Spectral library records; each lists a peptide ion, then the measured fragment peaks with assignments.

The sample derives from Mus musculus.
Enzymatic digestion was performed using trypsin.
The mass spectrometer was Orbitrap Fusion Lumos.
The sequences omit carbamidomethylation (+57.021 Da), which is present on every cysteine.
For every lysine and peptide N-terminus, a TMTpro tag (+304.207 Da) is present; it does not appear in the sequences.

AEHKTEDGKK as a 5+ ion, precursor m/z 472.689
```
110.072 ... 1.00 <H immonium>
120.070 ... 0.04
173.151 ... 0.03
174.157 ... 0.03
175.122 ... 0.04
196.489 ... 0.03
230.171 ... 0.17
236.223 ... 0.03
243.004 ... 0.03
267.111 ... 0.04 <int. EH>
272.174 ... 0.04
277.415 ... 0.03
305.216 ... 0.45 <tag ion>
307.684 ... 0.08
321.682 ... 0.22 <b3^2+>
358.895 ... 0.03 <b4^3+>
359.228 ... 0.04 <b4^3+ iso1>
376.254 ... 0.15 <b1>
386.573 ... 0.03
386.908 ... 0.06
388.290 ... 0.36
392.580 ... 0.05 <b5^3+>
451.324 ... 0.11 <y1>
470.829 ... 0.11 <y3^2+>
477.302 ... 0.09 <a2>
504.295 ... 0.04
505.297 ... 0.71 <b2>
507.294 ... 0.03
528.343 ... 0.09 <y4^2+>
551.837 ... 0.04
552.081 ... 0.06
573.365 ... 0.04 <y7^3+>
592.863 ... 0.06 <y5^2+>
614.366 ... 0.04 <a3>
634.368 ... 0.03
642.353 ... 0.06 <b3>
643.386 ... 0.12 <y6^2+>
659.384 ... 0.10
677.739 ... 0.04
678.058 ... 0.04
678.387 ... 0.08
683.395 ... 0.10
684.064 ... 0.09
772.461 ... 0.05
783.478 ... 0.06
784.523 ... 0.04
785.532 ... 0.08
786.533 ... 0.08
787.493 ... 0.05
788.488 ... 0.09
789.504 ... 0.15
885.033 ... 0.04
939.023 ... 0.05
947.547 ... 0.08
949.043 ... 0.05
1130.637 ... 0.07
1131.647 ... 0.10
1181.397 ... 0.04
```
Certainty: 0.99

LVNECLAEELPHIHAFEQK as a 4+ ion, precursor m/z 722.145
```
102.055 ... 0.41 <E immonium>
110.072 ... 0.18 <H immonium>
116.017 ... 0.08
120.081 ... 0.14 <F immonium>
166.062 ... 0.10
173.092 ... 0.08 <int. AE-CO>
201.088 ... 0.22 <int. AE>
207.125 ... 0.18 <int. PH-CO>
209.104 ... 0.08 <int. HA>
226.083 ... 0.12 <int. NE-H2O>
230.171 ... 0.17
235.120 ... 0.60 <int. PH>
244.094 ... 0.17 <int. NE>
246.127 ... 0.10
251.152 ... 0.10 <int. HI>
259.093 ... 0.10 <int. EE>
305.216 ... 0.21 <tag ion>
313.116 ... 0.10
330.131 ... 0.14 <int. AEE>
348.204 ... 0.21 <int. LPH>
372.223 ... 0.08
380.731 ... 0.27
388.291 ... 0.08
389.246 ... 0.10
390.305 ... 0.16 <a1>
404.284 ... 0.09
406.729 ... 0.12
415.242 ... 0.24
418.300 ... 1.00 <b1>
451.322 ... 0.39 <y1>
471.785 ... 0.08
517.369 ... 0.98 <b2>
532.298 ... 0.14 <y6^2+>
550.389 ... 0.09
556.302 ... 0.12 <int. PHIHA>
562.353 ... 0.11 <y2-NH3>
579.382 ... 0.25 <y2>
631.412 ... 0.94 <b3>
657.371 ... 0.14 <y8^2+>
677.328 ... 0.13
705.897 ... 0.46 <y9^2+>
708.424 ... 0.23 <y3>
732.460 ... 0.14 <a4>
760.455 ... 0.89 <b4>
762.437 ... 0.15 <y10^2+>
790.409 ... 0.09 <y17^3+>
812.471 ... 0.09
829.476 ... 0.55
855.492 ... 0.41 <y4>
892.491 ... 0.18 <a5>
894.488 ... 0.13
903.466 ... 0.12 <b5-NH3>
909.474 ... 0.15
920.485 ... 0.54 <b5>
926.531 ... 0.42 <y5>
927.002 ... 0.13 <y13^2+>
927.510 ... 0.35
1033.563 ... 0.10 <b6>
1063.589 ... 0.54 <y6>
1176.677 ... 0.12 <y7>
1255.673 ... 0.09
1256.658 ... 0.08
1287.759 ... 0.12
1288.758 ... 0.18
```
Certainty: 0.99

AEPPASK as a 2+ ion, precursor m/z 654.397
```
110.072 ... 0.19
158.093 ... 0.03
169.057 ... 0.03
173.152 ... 0.05
175.120 ... 0.11
228.761 ... 0.03
230.171 ... 0.29
233.182 ... 0.05
255.146 ... 0.03
266.154 ... 0.04
272.173 ... 0.25
286.899 ... 0.03
305.216 ... 0.20 <tag ion>
348.258 ... 0.12 <a1>
353.190 ... 0.04
371.193 ... 0.06
375.251 ... 0.05
376.253 ... 0.35 <b1>
384.229 ... 0.03
388.289 ... 0.05
402.251 ... 0.07 <y5^2+>
418.299 ... 0.03
451.323 ... 0.15 <y1>
451.766 ... 0.04
460.257 ... 0.03
477.301 ... 0.20 <a2>
489.339 ... 0.08
499.287 ... 0.06
504.297 ... 0.11
505.296 ... 0.60 <b2>
527.721 ... 0.03
537.351 ... 0.03
538.354 ... 0.20 <y2>
551.323 ... 0.04
562.316 ... 0.03
574.337 ... 0.08
588.409 ... 0.10
602.351 ... 0.08 <b3>
609.391 ... 0.08 <y3>
631.351 ... 0.04
642.366 ... 0.08
647.376 ... 0.17
648.381 ... 0.26
649.376 ... 0.16
695.350 ... 0.03
705.451 ... 0.05
706.444 ... 0.32 <y4>
742.448 ... 0.04 <a5>
748.444 ... 0.08
759.418 ... 0.04
770.443 ... 0.06 <b5>
785.491 ... 0.06 <y5-H2O>
802.498 ... 0.13
803.499 ... 1.00 <y5>
857.467 ... 0.05 <b6>
877.427 ... 0.04
914.532 ... 0.05 <y6-H2O>
932.527 ... 0.03
948.469 ... 0.05
1134.649 ... 0.05
1146.654 ... 0.07
1150.646 ... 0.07
1151.668 ... 0.19
1152.672 ... 0.23
```
Certainty: 0.99

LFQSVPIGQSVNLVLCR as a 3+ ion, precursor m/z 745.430
```
101.071 ... 0.15 <Q immonium>
117.499 ... 0.07
120.081 ... 0.37 <F immonium>
159.113 ... 0.11
175.120 ... 0.24 <y1>
181.061 ... 0.13
183.150 ... 0.87 <int. PI-CO>
198.088 ... 0.21
211.145 ... 0.19 <int. PI>
212.105 ... 0.16
230.171 ... 0.08
255.112 ... 0.08 <int. GQS-H2O>
268.168 ... 0.10 <int. PIG>
273.118 ... 0.07 <int. GQS>
281.124 ... 0.08
305.215 ... 0.13 <tag ion>
318.124 ... 0.09 <y2-NH3>
335.151 ... 0.11 <y2>
381.729 ... 0.23
390.305 ... 0.16 <a1>
396.226 ... 0.12 <int. PIGQ>
418.300 ... 1.00 <b1>
448.237 ... 0.24 <y3>
452.285 ... 0.10
537.376 ... 0.08 <a2>
547.302 ... 0.22 <y4>
565.369 ... 0.98 <b2>
582.396 ... 0.08
633.355 ... 0.07
660.394 ... 0.16 <y5>
661.390 ... 0.10
665.432 ... 0.11 <a3>
666.427 ... 0.07
693.432 ... 0.50 <b3>
696.372 ... 0.11
752.471 ... 0.16 <a4>
757.404 ... 0.09 <y6-NH3>
762.450 ... 0.98 <b4-H2O>
767.462 ... 0.08
774.437 ... 0.32 <y6>
780.458 ... 0.89 <b4>
782.454 ... 0.08
833.529 ... 0.12
843.454 ... 0.14
850.507 ... 0.09
851.533 ... 0.20 <a5>
861.516 ... 0.19 <b5-H2O>
862.534 ... 0.11
868.509 ... 0.11
873.500 ... 0.18 <y7>
879.533 ... 0.43 <b5>
880.525 ... 0.16
956.536 ... 0.12
960.539 ... 0.31 <y8>
1089.596 ... 0.09
1129.571 ... 0.08
1145.615 ... 0.69 <y10>
1258.699 ... 0.15 <y11>
1259.683 ... 0.13
1338.739 ... 0.07 <y12-NH3>
1355.747 ... 0.56 <y12>
1356.760 ... 0.59 <y12 iso1>
1357.742 ... 0.17
1983.893 ... 0.08
```
Certainty: 0.99

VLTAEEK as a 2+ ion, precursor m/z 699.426
```
110.072 ... 0.35
173.151 ... 0.16
209.140 ... 0.08
230.171 ... 1.00
233.181 ... 0.11
296.207 ... 0.09
304.232 ... 0.09
305.216 ... 0.94 <tag ion>
323.227 ... 0.71
376.293 ... 0.32 <a1>
388.290 ... 0.18
390.305 ... 0.42
404.285 ... 0.69 <b1>
418.301 ... 0.78
433.278 ... 0.15
451.323 ... 0.81 <y1>
517.369 ... 0.29 <b2>
539.344 ... 0.10
563.226 ... 0.10
564.408 ... 0.31
580.370 ... 0.24 <y2>
583.341 ... 0.46
593.307 ... 0.10
618.422 ... 0.31 <b3>
637.878 ... 0.14
651.373 ... 0.09
651.869 ... 0.41
662.294 ... 0.09
678.400 ... 0.10
689.456 ... 0.13 <b4>
692.472 ... 0.09
695.449 ... 0.44
701.405 ... 0.13
706.392 ... 0.08
709.408 ... 0.25 <y3>
748.378 ... 0.22
780.442 ... 0.20 <y4>
794.514 ... 0.20
818.501 ... 0.18 <b5>
834.458 ... 0.13
839.466 ... 0.08
843.454 ... 0.08
857.454 ... 0.08
878.559 ... 0.09
881.498 ... 0.23 <y5>
885.440 ... 0.14
919.538 ... 0.09
931.577 ... 0.15
947.542 ... 0.26 <b6>
965.560 ... 0.10
984.520 ... 0.10
994.585 ... 0.21 <y6>
1009.559 ... 0.10
1010.551 ... 0.11
1093.650 ... 0.09
1115.553 ... 0.08
1120.628 ... 0.09
1165.694 ... 0.08
1168.683 ... 0.17
1224.738 ... 0.13
1225.724 ... 0.10
1236.723 ... 0.19
1241.742 ... 0.62
1242.746 ... 0.85
```
Certainty: 0.90